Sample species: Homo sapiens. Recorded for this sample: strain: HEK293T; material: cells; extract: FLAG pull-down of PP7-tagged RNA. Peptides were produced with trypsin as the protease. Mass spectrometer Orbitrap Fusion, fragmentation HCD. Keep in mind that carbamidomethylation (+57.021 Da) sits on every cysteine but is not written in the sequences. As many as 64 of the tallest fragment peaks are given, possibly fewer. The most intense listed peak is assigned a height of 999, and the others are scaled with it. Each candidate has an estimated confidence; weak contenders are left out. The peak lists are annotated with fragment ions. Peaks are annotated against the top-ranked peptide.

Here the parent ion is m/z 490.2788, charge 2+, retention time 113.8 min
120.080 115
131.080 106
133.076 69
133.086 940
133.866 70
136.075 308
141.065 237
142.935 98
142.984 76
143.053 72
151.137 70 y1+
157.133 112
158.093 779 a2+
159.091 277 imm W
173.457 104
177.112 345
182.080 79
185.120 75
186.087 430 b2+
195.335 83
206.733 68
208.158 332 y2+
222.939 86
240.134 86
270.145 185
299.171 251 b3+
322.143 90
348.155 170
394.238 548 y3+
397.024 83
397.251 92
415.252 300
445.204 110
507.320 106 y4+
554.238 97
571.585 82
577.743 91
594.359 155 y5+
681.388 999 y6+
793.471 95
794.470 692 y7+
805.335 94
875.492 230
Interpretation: NALSSLWGK(+4) (confidence 0.99)
Elemental formula: C44H66[2H]4N12O13
Calculated mass: 978.5436 Da
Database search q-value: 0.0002
Organism: Homo sapiens
Precursor neutral mass: 978.543 Da
Residues whose order the peaks leave open: N1-A2